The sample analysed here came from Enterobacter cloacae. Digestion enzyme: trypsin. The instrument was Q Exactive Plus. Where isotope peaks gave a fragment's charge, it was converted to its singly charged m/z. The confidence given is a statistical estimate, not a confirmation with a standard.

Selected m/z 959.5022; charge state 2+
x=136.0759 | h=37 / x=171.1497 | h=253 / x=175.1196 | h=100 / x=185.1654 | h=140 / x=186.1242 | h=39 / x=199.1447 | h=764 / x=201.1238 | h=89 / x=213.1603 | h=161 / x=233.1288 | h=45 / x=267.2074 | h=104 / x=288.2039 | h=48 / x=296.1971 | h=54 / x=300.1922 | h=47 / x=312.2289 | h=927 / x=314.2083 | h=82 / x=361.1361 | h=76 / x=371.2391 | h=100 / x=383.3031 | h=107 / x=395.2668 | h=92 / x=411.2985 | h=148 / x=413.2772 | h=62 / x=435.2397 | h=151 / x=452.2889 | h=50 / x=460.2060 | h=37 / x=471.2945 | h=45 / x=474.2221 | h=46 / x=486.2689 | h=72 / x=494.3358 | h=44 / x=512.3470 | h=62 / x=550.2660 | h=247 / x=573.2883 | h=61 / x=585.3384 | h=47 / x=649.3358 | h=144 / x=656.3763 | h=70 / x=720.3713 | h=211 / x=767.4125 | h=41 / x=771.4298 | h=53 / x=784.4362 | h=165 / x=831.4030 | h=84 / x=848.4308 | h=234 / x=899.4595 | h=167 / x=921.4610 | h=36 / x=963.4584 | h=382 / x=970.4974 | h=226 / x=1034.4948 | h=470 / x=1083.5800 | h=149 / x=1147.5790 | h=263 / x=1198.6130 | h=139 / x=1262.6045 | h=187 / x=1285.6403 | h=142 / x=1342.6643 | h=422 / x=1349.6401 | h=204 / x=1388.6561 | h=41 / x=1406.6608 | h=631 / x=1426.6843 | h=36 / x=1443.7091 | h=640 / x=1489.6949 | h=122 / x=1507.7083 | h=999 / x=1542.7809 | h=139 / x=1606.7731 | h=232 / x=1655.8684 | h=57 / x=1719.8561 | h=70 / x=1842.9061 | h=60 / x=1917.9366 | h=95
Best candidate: VVLVTGSDLADQAVDM(+15.99)LR, probability 0.99
Formula: C81H140N22O29S
Calculated monoisotopic mass: 1916.9877 Da
Error: +1.1 ppm
Cleavages seen: 16 of 17
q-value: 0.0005
Precursor neutral mass: 1916.990 Da
Residues whose order the peaks leave open: none
Matched peaks: 1507.71 y14; 312.23 b3; 199.14 b2; 1443.71 y14-CH4SO; 1406.66 y13; 1034.49 y9; 1342.66 y13-CH4SO; 963.46 y8; 1147.58 y10; 171.15 a2; 550.27 y4; 848.43 y7; 1606.77 y15; 970.50 y9-CH4SO; 720.37 y6; 1349.64 y12; 1262.60 y11; 899.46 y8-CH4SO; 784.44 y7-CH4SO; 213.16 int VL; 435.24 y3; 1083.58 y10-CH4SO; 411.30 b4; 649.34 y5; 1285.64 y12-CH4SO; 185.17 int VL-CO; 1198.61 y11-CH4SO; 1542.78 y15-CH4SO; 1489.69 y14-H2O; 383.30 a4; 175.12 y1; 371.24 y3-CH4SO; 201.12 int VT; 831.40 y7-NH3; 314.21 int LVT; 361.14 int TGSD; 486.27 y4-CH4SO; 1719.86 y16; 656.38 y6-CH4SO; 512.35 b5; 413.28 int VLVT; 1655.87 y16-CH4SO; 296.20 int LVT-H2O; 771.43 b8; 288.20 y2; 585.34 y5-CH4SO; 494.34 b5-H2O; 1388.66 y13-H2O